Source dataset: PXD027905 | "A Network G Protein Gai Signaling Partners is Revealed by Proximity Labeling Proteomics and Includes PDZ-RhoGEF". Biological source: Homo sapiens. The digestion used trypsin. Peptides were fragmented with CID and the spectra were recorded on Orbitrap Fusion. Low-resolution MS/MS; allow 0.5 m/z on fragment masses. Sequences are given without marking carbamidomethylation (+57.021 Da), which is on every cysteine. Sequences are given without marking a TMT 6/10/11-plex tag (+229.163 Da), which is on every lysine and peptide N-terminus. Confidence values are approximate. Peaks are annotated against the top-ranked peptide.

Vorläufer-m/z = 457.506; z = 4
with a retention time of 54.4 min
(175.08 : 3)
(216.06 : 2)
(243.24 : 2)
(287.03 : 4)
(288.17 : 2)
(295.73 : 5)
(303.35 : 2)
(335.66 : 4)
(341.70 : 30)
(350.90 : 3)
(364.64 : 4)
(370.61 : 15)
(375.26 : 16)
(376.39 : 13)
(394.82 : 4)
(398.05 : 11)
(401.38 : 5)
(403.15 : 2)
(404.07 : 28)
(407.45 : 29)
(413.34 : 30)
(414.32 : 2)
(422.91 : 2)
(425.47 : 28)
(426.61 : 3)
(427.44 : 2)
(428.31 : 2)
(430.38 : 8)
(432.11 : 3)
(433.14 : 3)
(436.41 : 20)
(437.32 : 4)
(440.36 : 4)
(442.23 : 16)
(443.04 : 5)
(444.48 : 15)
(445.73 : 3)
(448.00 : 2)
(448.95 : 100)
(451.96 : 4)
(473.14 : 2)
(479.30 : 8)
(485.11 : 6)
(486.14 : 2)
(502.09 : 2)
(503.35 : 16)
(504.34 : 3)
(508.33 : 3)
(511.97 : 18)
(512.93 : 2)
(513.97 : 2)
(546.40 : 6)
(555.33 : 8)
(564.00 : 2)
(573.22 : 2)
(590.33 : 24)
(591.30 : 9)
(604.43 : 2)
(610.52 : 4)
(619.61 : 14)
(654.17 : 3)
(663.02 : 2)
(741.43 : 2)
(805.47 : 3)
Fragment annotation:
- b7^3+, 341.70
- b9^3+, 413.34
- b5^2+, 404.07
- y5, 590.33
- b7^2+, 511.97
- y3, 375.26
- y4, 503.35
- b8^3+, 370.61
- b9^2+, 619.61
- y5 isotope, 591.30
- b8^2+, 555.33
- y1, 175.08
- y7, 805.47
- y4 isotope, 504.34
- b10^2+, 663.02
Best candidate: RGILHTDSQSQSLR (very strong)
Modified residues: only the fixed ones
Chemical formula: C73[13C]4H132N25[15N]O25
Protein match: Tyrosine-protein phosphatase non-receptor type 14 (PTPN14, Q15678)
Protein positions: 454-467
Taxon: Homo sapiens
Order taken from the database: R1-H5, T6-D7, S12-L13